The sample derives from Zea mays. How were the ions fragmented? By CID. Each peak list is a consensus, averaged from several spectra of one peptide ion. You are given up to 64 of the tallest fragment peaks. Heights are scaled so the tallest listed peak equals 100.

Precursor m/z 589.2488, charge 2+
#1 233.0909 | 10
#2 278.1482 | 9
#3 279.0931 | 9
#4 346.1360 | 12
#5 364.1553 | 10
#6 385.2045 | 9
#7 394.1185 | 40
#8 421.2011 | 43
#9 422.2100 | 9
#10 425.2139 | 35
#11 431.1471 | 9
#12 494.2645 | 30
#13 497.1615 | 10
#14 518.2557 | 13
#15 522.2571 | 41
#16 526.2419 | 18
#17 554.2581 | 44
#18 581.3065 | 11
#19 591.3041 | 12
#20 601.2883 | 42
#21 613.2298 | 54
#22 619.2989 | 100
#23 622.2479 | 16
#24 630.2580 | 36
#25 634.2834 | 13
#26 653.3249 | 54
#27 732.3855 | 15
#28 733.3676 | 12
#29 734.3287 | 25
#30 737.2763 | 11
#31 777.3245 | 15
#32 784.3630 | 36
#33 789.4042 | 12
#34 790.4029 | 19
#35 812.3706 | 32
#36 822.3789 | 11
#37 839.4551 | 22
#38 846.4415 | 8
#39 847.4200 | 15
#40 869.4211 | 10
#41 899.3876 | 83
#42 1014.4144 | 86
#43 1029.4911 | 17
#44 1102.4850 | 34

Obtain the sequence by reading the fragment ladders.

Neutral precursor mass: 1176.483 Da, from m/z 589.2488 at charge 2+.

y series from the C-terminal end, starting value H2O + H+ (19.018):
y2 278.1482: +259.1304 = tentatively K + M, order unknown
y3 425.2139: +147.0657 = F
y4 554.2581: +129.0442 = E
y5 653.3249: +99.0668 = V
y6 784.3630: +131.0381 = M
y7 899.3876: +115.0246 = D
y8 1014.4144: +115.0268 = D
Gap from the last y ion to MH+: 163.08 = Y

Reading the b ions from the N-terminus, with a proton (1.007) as the start:
b2 279.0931: +278.0858 = tentatively D + Y, or M + M(+15.99), order unknown
b3 394.1185: +115.0254 = D

Reading, N- to C-terminus: YDDMVEF[259.1304] (unresolved stretches are given as masses).

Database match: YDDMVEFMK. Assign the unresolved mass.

Gap 259.1304 -> MK (259.135)
Total: 1176.483 Da calculated, 1176.483 Da from the precursor.

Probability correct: 99%
Identified fragments:
y2: 278.1482
y3: 425.2139
y4: 554.2581
y5: 653.3249
y6: 784.3630
y7: 899.3876
y8: 1014.4144
b2: 279.0931
b3: 394.1185
int DMV: 346.1360